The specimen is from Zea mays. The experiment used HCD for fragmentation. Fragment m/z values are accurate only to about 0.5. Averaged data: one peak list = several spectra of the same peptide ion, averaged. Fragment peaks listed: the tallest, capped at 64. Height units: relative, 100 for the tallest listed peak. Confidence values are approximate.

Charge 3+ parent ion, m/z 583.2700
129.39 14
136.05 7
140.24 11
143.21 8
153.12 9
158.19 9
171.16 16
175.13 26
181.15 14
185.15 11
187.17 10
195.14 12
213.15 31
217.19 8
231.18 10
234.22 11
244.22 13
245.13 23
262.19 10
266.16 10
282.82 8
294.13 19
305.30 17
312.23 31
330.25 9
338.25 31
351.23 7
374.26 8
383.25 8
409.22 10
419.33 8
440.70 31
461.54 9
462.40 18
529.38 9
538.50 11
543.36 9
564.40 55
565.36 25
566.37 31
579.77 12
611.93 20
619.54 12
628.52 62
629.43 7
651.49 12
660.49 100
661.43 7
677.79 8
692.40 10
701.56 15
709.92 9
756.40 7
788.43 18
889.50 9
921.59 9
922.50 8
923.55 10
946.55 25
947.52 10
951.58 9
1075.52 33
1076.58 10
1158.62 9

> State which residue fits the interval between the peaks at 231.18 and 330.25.
A difference of 99.07 is observed; it matches valine (V), residue mass 99.07.

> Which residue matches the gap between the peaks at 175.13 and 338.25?
A residue mass of 163.06, that of tyrosine (Y), matches the observed gap of 163.12.

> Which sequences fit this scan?
ETVVPM[+15.9949]EGTSHPEYR 99%

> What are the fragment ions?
{"660.49": "y11²⁺", "564.40": "y4", "1075.52": "y9", "440.70": "y11³⁺", "312.23": "b3-H2O", "338.25": "y2", "213.15": "b2-H2O", "175.13": "y1", "565.36": "y4 13C", "946.55": "y8", "611.93": "y10²⁺", "788.43": "y6", "651.49": "y11-H2O²⁺", "538.50": "y9²⁺", "234.22": "y3²⁺", "1076.58": "y9 13C", "231.18": "b2", "947.52": "y8 13C", "529.38": "y9-H2O²⁺", "889.50": "y7", "330.25": "b3", "709.92": "y12²⁺", "158.19": "y1-NH3", "282.82": "y4²⁺", "351.23": "y5²⁺", "136.05": "immonium Y"}

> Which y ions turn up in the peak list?
y1, y2, y3, y4, y5, y6, y7, y8, y9, y10, y11 and y12.